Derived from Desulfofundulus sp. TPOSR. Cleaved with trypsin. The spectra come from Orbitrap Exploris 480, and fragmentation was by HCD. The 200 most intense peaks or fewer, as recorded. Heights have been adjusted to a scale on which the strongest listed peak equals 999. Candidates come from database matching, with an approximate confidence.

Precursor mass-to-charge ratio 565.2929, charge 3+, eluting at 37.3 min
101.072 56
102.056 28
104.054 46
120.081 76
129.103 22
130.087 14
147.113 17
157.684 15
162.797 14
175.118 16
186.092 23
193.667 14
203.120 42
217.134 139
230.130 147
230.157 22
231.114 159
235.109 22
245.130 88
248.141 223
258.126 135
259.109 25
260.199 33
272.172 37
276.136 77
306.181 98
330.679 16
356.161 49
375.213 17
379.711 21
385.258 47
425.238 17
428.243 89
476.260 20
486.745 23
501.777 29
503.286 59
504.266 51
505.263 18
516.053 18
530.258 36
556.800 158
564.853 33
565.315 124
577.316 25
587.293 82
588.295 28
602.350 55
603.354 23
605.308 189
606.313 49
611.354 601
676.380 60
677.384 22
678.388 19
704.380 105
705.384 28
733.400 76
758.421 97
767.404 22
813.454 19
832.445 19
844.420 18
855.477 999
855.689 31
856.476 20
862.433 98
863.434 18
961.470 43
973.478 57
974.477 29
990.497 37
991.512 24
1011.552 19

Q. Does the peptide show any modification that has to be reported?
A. No, none.

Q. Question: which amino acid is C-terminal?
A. Lysine, K.

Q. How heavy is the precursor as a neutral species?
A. The neutral mass is 1692.857 Da, from (m/z − 1.00728) × 3.

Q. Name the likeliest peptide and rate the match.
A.
1. RFAETVQEMVNELK	firm

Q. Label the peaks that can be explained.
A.
101.072  immonium Q
102.056  immonium E
104.054  immonium M
120.081  immonium F
129.103  y1-H2O
130.087  y1-NH3
147.113  y1
260.199  y2
375.213  b3
486.745  y8-H2O 2+
503.286  y4
504.266  b4
577.316  a5
587.293  b5-H2O
588.295  b5-H2O iso1
602.350  y5
603.354  y5 iso1
605.308  b5
606.313  b5 iso1
676.380  a6
677.384  a6 iso1
678.388  a6 iso2
704.380  b6
705.384  b6 iso1
733.400  y6
832.445  b7
844.420  y7-H2O
862.433  y7
863.434  y7 iso1
961.470  b8
973.478  y8-NH3
974.477  y8-NH3 iso1
990.497  y8

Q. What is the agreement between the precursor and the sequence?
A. Error in ppm: +3.8 (calculated m/z 565.2908).